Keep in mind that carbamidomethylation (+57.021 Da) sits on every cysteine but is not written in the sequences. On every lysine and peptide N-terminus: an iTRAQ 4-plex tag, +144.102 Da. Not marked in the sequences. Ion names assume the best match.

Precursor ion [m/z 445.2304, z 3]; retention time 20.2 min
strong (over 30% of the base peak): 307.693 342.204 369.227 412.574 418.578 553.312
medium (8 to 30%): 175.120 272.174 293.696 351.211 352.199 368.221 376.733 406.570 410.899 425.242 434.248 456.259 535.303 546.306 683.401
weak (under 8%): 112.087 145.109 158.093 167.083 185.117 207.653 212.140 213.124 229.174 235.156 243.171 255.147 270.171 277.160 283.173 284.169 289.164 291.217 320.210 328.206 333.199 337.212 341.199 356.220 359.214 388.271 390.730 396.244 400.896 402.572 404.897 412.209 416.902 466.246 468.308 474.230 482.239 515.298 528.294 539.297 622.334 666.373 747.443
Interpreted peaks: 112.087 imm(R-NH3), 145.109 cleaved tag, 158.093 y1-NH3, 175.120 y1, 185.117 y3(2+), 207.653 b2(2+), 243.171 b3(2+), 255.147 y2-NH3, 272.174 y2, 277.160 y5(2+), 307.693 b4(2+), 342.204 b5-H3PO4(2+), 351.211 y3-H2O, 352.199 y3-NH3, 369.227 y3, 390.730 b6-H3PO4(2+), 412.574 precursor-H3PO4(3+), 434.248 b7-H3PO4(2+), 456.259 y4, 468.308 b3-NH3, 474.230 b7-H2O(2+), 535.303 y5-H2O, 553.312 y5, 622.334 y6-H3PO4, 683.401 b5-H3PO4
Suggested sequence: LRAES[Phospho]PSPPR (prob. 0.99)
Monoisotopic mass: 1332.6673 Da
Precursor error: +1.6 ppm
Matched intensity: 65%
Cleavages seen: 8 of 9
Protein: Motor neuron and pancreas homeobox protein 1 (MNX1, P50219)
Residues: 73-82
Measured neutral mass: 1332.669 Da

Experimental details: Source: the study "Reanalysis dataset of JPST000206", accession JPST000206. Source organism: Homo sapiens. Sample conditions: strain: HCT116; material: cells; extract: IMAC phosphopeptide enrichment; itraq mix: metastatic clone (116, 117) and non-metastatic parent clone (114, 115). Enzyme: trypsin. Note that the instrument was LTQ Orbitrap Velos.